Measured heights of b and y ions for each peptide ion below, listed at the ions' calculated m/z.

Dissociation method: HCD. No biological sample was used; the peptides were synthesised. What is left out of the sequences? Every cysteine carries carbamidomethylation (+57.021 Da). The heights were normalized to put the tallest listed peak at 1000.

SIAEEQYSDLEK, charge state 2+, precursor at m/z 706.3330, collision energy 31
    147.113/140 [y1]
    201.123/1000 [b2]
    272.160/290 [b3]
    276.155/110 [y2]
    389.239/230 [y3]
    401.203/70 [b4]
    504.266/180 [y4]
    530.246/30 [b5]
    591.298/480 [y5]
    754.362/530 [y6]
    882.420/130 [y7]
    1011.463/290 [y8]
    1140.505/180 [y9]
    1211.543/560 [y10]

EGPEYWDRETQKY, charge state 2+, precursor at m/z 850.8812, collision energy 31
    182.081/53 [y1]
    284.124/184 [b3]
    310.176/1000 [y2]
    413.167/132 [b4]
    438.235/105 [y3]
    539.282/105 [y4]
    576.230/158 [b5]
    644.801/132 [y9++]
    696.297/79 [b11++]
    757.849/684 [y11++]
    760.344/342 [b12++]
    762.309/79 [b6]
    786.360/474 [y12++]
    824.426/316 [y6]
    877.336/79 [b7]
    939.453/368 [y7]
    1033.437/79 [b8]
    1125.532/763 [y8]
    1162.480/132 [b9]
    1263.528/263 [b10]
    1288.596/421 [y9]
    1391.586/579 [b11]
    1417.638/105 [y10]

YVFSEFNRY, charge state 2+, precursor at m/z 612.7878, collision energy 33
    182.081/10 [y1]
    263.139/240 [b2]
    338.182/10 [y2]
    410.207/20 [b3]
    452.225/50 [y3]
    599.294/180 [y4]
    728.336/160 [y5]
    815.368/440 [y6]
    962.437/1000 [y7]
    1061.505/70 [y8]

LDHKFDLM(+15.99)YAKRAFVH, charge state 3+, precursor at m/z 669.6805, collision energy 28
    156.077/1000 [y1]
    229.118/20 [b2]
    255.145/70 [y2]
    366.177/240 [b3]
    402.214/20 [y3]
    414.746/20 [y7++]
    473.251/10 [y4]
    494.272/120 [b4]
    496.277/30 [y8++]
    508.747/20 [b8++]
    569.795/20 [y9++]
    626.337/170 [y10++]
    629.352/30 [y5]
    641.341/50 [b5]
    683.850/70 [y11++]
    756.367/60 [b6]
    757.385/400 [y12++]
    803.414/20 [b13++]
    821.432/250 [y13++]
    828.484/50 [y7]
    869.452/20 [b7]
    876.948/60 [b14++]
    889.962/40 [y14++]
    926.482/160 [b15++]
    947.475/20 [y15++]
    991.547/40 [y8]